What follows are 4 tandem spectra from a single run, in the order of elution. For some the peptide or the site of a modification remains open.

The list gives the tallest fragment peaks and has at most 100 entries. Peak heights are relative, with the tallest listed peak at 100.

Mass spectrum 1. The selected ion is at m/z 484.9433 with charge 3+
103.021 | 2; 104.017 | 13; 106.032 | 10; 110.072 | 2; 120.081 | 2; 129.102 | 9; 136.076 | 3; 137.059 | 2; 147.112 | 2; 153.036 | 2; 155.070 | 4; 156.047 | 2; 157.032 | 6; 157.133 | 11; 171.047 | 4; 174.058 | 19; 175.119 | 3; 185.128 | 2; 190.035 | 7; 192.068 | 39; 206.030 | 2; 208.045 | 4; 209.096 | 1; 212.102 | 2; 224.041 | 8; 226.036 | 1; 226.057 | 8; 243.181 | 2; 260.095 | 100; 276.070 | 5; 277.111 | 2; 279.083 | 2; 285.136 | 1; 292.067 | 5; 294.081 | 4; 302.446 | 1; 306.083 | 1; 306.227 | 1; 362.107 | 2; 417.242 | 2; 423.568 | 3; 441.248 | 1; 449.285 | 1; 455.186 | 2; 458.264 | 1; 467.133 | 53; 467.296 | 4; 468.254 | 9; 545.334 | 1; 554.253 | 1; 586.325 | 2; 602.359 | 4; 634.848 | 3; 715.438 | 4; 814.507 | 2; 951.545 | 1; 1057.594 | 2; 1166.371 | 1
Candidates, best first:
1) AIPNN(deam)QVLGKIER - 0.60
2) AIPNNQ(deam)VLGKIER - 0.25
Localization is not certain.
Protein: Endothelial differentiation-related factor 1 (Edf1, Q9JMG1)
Peaks accounted for (best match):
175.119,y1
417.242,y3
545.334,y4
602.359,y5
715.438,y6
814.507,y7
1057.594,y9
586.325,y10^2
634.848,y11^2
423.568,y11^3
185.128,b2
157.133,a2

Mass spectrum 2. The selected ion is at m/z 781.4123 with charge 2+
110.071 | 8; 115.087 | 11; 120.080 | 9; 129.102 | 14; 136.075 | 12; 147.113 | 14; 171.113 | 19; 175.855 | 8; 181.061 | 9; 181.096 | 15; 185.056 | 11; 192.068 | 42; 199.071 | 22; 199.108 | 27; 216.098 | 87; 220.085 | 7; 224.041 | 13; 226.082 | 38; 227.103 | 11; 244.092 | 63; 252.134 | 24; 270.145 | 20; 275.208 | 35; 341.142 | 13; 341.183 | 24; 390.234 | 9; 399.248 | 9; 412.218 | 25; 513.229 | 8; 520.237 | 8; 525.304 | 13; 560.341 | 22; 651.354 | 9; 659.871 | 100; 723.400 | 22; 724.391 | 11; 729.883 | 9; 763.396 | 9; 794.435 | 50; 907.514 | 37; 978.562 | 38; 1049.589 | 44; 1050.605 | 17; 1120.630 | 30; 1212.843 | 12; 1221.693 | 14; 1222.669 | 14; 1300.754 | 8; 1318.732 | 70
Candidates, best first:
1) NEPTAAAIAYGLDKK - 0.99
Error: -3.0 ppm | Order not fixed by the main ion series: G11-L12
Peaks accounted for:
147.113,y1
275.208,y2
390.234,y3
560.341,y5
723.400,y6
794.435,y7
907.514,y8
978.562,y9
1049.589,y10
525.304,y10^2
1120.630,y11
1221.693,y12
1318.732,y13
659.871,y13^2
724.391,y14^2
244.092,b2
341.142,b3
513.229,b5
129.102,y1-H2O
651.354,y13-NH3^2
226.082,b2-H2O
216.098,a2
171.113,internal-GL
181.096,internal-PT-H2O
199.108,internal-PT
227.103,internal-EP
252.134,internal-PTA-H2O
270.145,internal-PTA
341.183,internal-PTAA
412.218,internal-PTAAA
136.075,immonium Y

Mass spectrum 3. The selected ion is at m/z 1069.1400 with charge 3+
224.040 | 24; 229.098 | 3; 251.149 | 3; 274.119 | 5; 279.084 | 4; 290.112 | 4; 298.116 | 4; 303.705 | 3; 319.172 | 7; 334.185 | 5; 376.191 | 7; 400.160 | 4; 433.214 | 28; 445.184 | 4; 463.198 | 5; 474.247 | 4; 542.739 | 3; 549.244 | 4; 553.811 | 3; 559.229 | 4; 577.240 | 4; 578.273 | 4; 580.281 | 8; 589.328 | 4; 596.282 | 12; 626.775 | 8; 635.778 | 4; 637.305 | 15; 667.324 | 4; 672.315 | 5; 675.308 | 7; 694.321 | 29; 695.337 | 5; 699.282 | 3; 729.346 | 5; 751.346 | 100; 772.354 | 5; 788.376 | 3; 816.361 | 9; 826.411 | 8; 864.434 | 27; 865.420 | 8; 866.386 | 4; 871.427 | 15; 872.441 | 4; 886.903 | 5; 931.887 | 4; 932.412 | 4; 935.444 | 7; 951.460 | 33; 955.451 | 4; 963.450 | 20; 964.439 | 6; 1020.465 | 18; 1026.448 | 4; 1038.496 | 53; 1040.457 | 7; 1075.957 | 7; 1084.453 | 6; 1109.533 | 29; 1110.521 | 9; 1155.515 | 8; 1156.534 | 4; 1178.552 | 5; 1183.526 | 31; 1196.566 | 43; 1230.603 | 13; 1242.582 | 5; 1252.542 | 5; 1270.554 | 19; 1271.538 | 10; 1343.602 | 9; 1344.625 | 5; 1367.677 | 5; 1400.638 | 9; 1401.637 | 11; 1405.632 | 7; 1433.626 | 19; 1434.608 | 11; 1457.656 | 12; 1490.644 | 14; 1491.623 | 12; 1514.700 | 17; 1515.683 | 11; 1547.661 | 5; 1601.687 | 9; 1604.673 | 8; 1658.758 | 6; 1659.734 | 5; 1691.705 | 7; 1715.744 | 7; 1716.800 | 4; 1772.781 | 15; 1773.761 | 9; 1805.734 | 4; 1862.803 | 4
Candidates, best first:
1) VC(pam)GR(me)GGGGSFGYSYGGGSGGGFSASSLGGGFGGGSR - 0.80
Peaks accounted for:
319.172,y3
376.191,y4
433.214,y5
580.281,y6
637.305,y7
694.321,y8
751.346,y9
864.434,y10
951.460,y11
1038.496,y12
1109.533,y13
1196.566,y14
1400.638,y16
1457.656,y17
1514.700,y18
1658.758,y20
1715.744,y21
1772.781,y22
886.903,y22^2
274.119,b2
672.315,b7
729.346,b8
963.450,b10
1020.465,b11
1183.526,b12
1270.554,b13
635.778,b13^2
1433.626,b14
1490.644,b15
1547.661,b16
1604.673,b17
1691.705,b18
1805.734,b20
1862.803,b21
931.887,b21^2
1084.453,b24^2
1178.552,y14-H2O
1252.542,b13-H2O
626.775,b13-H2O^2
1075.957,b24-NH3^2
935.444,a10
1405.632,a14
1401.637,y16 iso1

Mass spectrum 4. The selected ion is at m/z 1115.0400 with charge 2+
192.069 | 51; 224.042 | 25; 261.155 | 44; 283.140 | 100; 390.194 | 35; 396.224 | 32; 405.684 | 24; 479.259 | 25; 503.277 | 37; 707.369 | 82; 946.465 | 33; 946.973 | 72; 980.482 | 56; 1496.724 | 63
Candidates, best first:
1) SSYPGQITGNMIC(pam)VGFLEGGK - 0.90
Error: +2.2 ppm | Protein: Trypsin (P00761) | Order not fixed by the main ion series: S1-Y3, P4-I7, T8-I12, C13-V14, G15-F16, G19-K21
Peaks accounted for:
261.155,y3
390.194,y4
503.277,y5
707.369,y7
980.482,y9
1496.724,y14
946.465,y18^2
283.140,internal-PGQ
396.224,internal-PGQI
946.973,y18^2 iso1

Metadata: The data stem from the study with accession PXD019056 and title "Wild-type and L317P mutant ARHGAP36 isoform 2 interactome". Species: Mus musculus. The sample: strain: NIH-3T3; material: fibroblast cells; treatment: retroviral transduction of ARHGAP36-LAP; time: 24 hours after transduction; medium: DMEM with 10% calf serum; extract: LAP tandem affinity purification (anti-GFP and S-protein beads), on-bead digest. The proteins had been digested by trypsin.